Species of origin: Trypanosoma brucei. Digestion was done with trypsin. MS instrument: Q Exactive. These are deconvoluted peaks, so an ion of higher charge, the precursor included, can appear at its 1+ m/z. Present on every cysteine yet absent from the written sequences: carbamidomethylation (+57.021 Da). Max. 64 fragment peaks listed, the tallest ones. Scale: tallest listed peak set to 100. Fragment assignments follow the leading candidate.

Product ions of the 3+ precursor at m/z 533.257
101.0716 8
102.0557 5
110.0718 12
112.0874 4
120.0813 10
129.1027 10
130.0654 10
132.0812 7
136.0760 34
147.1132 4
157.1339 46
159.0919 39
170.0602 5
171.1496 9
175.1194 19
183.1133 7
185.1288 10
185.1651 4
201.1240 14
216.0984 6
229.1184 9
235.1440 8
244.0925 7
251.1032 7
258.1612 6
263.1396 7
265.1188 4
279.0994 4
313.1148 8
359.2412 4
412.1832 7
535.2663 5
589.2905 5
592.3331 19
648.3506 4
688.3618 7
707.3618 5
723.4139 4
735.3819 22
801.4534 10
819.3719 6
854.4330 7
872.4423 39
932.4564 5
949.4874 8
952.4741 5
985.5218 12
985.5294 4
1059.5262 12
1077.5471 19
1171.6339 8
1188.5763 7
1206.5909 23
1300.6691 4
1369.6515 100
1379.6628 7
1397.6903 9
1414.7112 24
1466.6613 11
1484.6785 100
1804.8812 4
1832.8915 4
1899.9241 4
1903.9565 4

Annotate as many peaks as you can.
175.1194 (y1); 592.3331 (y4); 707.3618 (y5); 949.4874 (y7); 1077.5471 (y8); 1206.5909 (y9); 1369.6515 (y10); 1484.6785 (y11); 229.1184 (b2); 819.3719 (y6-NH3); 932.4564 (y7-NH3); 1059.5262 (y8-H2O); 1188.5763 (y9-H2O); 1466.6613 (y11-H2O); 201.1240 (a2); 251.1032 (internal-DY-CO); 279.0994 (internal-DY); 101.0716 (imm Q); 102.0557 (imm E); 112.0874 (imm R-NH3); 120.0813 (imm F); 136.0760 (imm Y)

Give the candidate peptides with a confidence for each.
IDYEQLEDFNRR (firm, 99%)

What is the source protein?
dolichyl-diphosphooligosaccharide--protein glycotransferase (Tb05.28F8.500, Q57W35), residues 795 to 806 (shared; other genes: 1).

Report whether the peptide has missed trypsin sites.
Cleavage was missed after R11, for a total of 1.